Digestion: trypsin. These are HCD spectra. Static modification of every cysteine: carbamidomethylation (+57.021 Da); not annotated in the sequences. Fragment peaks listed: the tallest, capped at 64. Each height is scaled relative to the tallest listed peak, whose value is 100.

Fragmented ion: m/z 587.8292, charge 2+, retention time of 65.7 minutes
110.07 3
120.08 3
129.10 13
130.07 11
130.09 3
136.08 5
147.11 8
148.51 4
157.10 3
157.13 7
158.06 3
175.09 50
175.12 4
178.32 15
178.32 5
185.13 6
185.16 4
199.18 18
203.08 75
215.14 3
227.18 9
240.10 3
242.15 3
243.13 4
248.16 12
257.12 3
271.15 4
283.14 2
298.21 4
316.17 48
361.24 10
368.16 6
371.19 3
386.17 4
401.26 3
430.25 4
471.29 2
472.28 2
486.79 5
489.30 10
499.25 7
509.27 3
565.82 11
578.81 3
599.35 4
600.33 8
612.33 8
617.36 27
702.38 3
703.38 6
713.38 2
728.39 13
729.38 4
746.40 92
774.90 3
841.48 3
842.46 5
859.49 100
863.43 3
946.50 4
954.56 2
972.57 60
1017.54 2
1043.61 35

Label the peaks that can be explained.
147.11 -> y1 +K; 248.16 -> y2 +T; 361.24 -> y3 +L; 489.30 -> y4 +Q; 617.36 -> y5 +Q; 746.40 -> y6 +E; 859.49 -> y7 +L; 430.25 -> y7 2+; 972.57 -> y8 +L; 486.79 -> y8 2+; 1043.61 -> y9 +A; 203.08 -> b2 +MA; 316.17 -> b3 +L; 129.10 -> y1-H2O; 130.09 -> y1-NH3; 471.29 -> y4-H2O; 472.28 -> y4-NH3; 599.35 -> y5-H2O; 600.33 -> y5-NH3; 728.39 -> y6-H2O; 729.38 -> y6-NH3; 841.48 -> y7-H2O; 842.46 -> y7-NH3; 954.56 -> y8-H2O; 175.09 -> a2; 157.13 -> internal AL-CO; 185.13 -> internal AL; 199.18 -> internal LL-CO; 215.14 -> internal LT; 227.18 -> internal LL; 242.15 -> internal QL; 243.13 -> internal LE; 257.12 -> internal QQ; 298.21 -> internal ALL; 368.16 -> internal EQQ-H2O; 371.19 -> internal LEQ; 386.17 -> internal EQQ; 499.25 -> internal LEQQ

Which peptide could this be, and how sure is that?
MALLEQQLTK 99%

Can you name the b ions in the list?
b2 and b3.